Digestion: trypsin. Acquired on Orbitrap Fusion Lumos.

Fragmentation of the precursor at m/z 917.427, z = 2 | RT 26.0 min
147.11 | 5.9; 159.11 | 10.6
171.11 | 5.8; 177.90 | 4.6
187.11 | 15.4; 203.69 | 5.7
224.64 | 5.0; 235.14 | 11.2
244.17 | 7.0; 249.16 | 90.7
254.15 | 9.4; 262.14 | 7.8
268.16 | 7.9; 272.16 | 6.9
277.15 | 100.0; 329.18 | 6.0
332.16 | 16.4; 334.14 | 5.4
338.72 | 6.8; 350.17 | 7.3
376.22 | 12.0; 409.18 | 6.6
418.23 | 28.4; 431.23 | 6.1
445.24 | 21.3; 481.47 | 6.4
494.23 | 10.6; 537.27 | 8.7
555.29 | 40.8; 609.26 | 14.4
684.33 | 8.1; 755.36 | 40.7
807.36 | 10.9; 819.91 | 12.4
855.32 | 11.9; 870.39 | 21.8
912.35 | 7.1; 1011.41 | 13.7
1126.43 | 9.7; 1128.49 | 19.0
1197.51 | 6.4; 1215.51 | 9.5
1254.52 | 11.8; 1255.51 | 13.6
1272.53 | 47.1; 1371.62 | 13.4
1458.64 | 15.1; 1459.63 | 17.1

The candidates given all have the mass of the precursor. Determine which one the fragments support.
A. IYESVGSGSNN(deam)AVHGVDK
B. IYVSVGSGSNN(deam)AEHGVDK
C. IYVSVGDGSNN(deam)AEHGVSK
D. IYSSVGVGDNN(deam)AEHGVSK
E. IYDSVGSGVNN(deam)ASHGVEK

B = IYVSVGSGSNN(deam)AEHGVDK. Match counts for b and y ions: 5 for A, 14 for B, 7 for C, 3 for D and 3 for E.

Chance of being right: 0.99
Identified fragments: y1 (147.11); internal-VS-CO (159.11); internal-VS (187.11); a2 (249.16); y2 (262.14); b2 (277.15); internal-YVS-H2O (332.16); internal-YVS (350.17); b3 (376.22); internal-HGVD (409.18); y4 (418.23); b4-H2O (445.24); y5-H2O (537.27); y5 (555.29); y6 (684.33); y7 (755.36); y8 (870.39); y11 (1128.49); y12-H2O (1197.51); y12 (1215.51); y13-H2O (1254.52); y13-NH3 (1255.51); y13 (1272.53); y14 (1371.62); y15 (1458.64); y15 13C (1459.63)